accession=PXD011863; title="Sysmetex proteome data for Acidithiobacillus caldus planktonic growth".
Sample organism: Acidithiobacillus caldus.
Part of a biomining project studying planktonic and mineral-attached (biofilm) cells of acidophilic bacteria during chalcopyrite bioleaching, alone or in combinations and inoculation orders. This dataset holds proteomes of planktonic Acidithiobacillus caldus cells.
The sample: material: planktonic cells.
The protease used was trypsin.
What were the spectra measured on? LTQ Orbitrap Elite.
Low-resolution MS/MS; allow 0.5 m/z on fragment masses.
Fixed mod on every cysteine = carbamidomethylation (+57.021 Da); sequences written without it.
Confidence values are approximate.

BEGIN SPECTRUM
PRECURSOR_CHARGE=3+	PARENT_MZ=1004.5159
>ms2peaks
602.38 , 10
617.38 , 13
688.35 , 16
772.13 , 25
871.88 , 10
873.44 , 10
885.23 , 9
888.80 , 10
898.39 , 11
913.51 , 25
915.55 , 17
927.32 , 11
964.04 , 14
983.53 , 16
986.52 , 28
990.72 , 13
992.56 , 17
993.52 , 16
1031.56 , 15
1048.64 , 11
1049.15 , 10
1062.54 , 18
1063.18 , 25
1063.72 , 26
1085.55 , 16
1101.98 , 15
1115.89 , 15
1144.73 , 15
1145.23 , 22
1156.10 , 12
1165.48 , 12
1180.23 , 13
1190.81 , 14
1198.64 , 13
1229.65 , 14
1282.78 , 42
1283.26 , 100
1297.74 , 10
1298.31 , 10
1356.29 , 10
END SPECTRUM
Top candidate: (+43.01)-EQFPGVDVIGGNIATAEAALDLVAAGADGVK - tentative, 40%
Precursor neutral mass: 3010.526 Da
Labelled peaks:
  617.38 y7
  688.35 y8 +A
  964.04 y21 2+
  992.56 y22 2+ +G
  1049.15 y23 2+ +I
  1156.10 y25 2+ +DV
  1282.78 y28 2+ +PGV
  1356.29 y29 2+ +F
  602.38 b5
  915.55 b8 +VDV
  1085.55 b10 +IG
  1297.74 b27 2+